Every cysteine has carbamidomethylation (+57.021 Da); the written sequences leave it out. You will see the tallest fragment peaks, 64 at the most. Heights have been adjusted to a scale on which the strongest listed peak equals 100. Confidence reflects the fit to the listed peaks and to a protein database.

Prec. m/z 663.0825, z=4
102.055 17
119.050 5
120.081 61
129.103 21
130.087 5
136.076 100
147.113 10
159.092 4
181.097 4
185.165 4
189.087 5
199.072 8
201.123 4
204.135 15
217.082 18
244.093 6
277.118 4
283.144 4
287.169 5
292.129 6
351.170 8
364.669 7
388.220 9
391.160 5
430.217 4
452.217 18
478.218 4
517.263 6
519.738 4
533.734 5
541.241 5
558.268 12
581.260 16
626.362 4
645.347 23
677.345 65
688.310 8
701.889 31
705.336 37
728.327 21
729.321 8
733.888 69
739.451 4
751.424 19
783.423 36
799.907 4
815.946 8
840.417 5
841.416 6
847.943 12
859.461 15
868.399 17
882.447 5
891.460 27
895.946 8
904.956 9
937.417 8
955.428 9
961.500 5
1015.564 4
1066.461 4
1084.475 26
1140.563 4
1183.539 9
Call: KWDQFYSEVLGRPTTLFETM(ox)GK
Conf.: 99%
Also possible: none found
Elemental formula: C121H181N29O36S
Precursor error: +2.4 ppm
Bonds covered: 15 of 21
Ion assignments:
mz,ion
102.055,imm E
120.081,imm F
129.103,y1-H2O
130.087,y1-NH3
136.076,imm Y
147.113,y1
159.092,imm W
189.087,SE-CO internal
199.072,SE-H2O internal
204.135,y2
217.082,SE internal
244.093,DQ internal
277.118,FE internal
287.169,y3-CH4SO
351.170,y3
364.669,y6^2
388.220,y4-CH4SO
391.160,DQF internal
452.217,y4
478.218,b7^2
517.263,y5-CH4SO
533.734,b8-H2O^2
541.241,b4-NH3
558.268,b4
581.260,y5
645.347,y12-CH4SO^2
677.345,y12^2
688.310,b5-NH3
701.889,y13-CH4SO^2
705.336,b5
728.327,y6
733.888,y13^2
751.424,y14-CH4SO^2
783.423,y14^2
815.946,y15-CH4SO^2
841.416,y7
847.943,y15^2
859.461,y16-CH4SO^2
868.399,b6
882.447,y16-H2O^2
891.460,y16^2
895.946,b15-H2O^2
904.956,b15^2
937.417,b7-H2O
955.428,b7
961.500,b16^2
1066.461,b8-H2O
1084.475,b8
1140.563,y10
1183.539,b9

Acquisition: The origin of the sample is Homo sapiens. Conditions of this sample: method: Q Exactive, LC-MS/MS. The protease here was trypsin. Acquired with HCD fragmentation.